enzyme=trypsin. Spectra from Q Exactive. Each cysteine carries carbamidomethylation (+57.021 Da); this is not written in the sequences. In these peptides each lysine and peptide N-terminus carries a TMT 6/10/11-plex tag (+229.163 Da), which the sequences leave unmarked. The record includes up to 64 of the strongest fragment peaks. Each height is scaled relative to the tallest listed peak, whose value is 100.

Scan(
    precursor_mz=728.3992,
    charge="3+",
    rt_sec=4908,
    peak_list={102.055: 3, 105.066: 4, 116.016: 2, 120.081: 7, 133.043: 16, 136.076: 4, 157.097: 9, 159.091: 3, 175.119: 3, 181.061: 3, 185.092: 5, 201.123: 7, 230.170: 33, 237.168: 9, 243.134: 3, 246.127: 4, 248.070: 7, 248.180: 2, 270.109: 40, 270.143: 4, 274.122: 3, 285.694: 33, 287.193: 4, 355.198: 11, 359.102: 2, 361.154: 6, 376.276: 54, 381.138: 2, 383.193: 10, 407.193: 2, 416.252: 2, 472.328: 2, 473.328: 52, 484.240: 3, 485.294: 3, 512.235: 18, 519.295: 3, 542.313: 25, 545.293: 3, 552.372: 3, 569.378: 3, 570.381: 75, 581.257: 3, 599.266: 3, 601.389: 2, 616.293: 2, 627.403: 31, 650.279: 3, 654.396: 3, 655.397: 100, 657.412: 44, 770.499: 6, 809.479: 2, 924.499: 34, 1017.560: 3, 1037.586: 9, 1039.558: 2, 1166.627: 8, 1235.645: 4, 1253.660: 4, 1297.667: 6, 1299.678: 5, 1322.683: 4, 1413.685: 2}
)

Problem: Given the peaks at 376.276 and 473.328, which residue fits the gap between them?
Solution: The step is 97.052; proline (P) has residue mass 97.053 and matches it.

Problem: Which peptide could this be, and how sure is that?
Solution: GPTGIPGDIESCLSPPK
Probability correct: 99%
Not ruled out: n/a

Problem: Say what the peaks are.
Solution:
* 655.397 = b5+
* 570.381 = y3+
* 376.276 = y1+
* 473.328 = y2+
* 657.412 = y4+
* 270.109 = internal-PGD
* 924.499 = b8+
* 285.694 = y3++
* 230.170 = intact tag
* 627.403 = a5+
* 542.313 = b4+
* 512.235 = internal-PGDIE
* 133.043 = imm C(cam)
* 383.193 = internal-IPGD
* 237.168 = y2++
* 157.097 = internal-SP-CO
* 1037.586 = b9+
* 1166.627 = b10+
* 201.123 = internal-LS
* 248.070 = internal-SC
* 770.499 = y5+
* 361.154 = internal-SCL
* 185.092 = internal-SP
* 246.127 = internal-CL-CO
* 1253.660 = b11+
* 287.193 = b1+
* 1235.645 = b11-H2O+
* 102.055 = imm E
* 243.134 = internal-IE
* 599.266 = internal-PGDIES
* 1017.560 = y7+
* 485.294 = b3+
* 274.122 = internal-CL
* 552.372 = y3-H2O+
* 1413.685 = b12+
* 809.479 = b7+

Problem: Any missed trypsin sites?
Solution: Zero.

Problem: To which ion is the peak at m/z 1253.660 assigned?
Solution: m/z 1253.660 is labelled b11+, which refers to the first 11 residues (GPTGIPGDIES), charge 1+.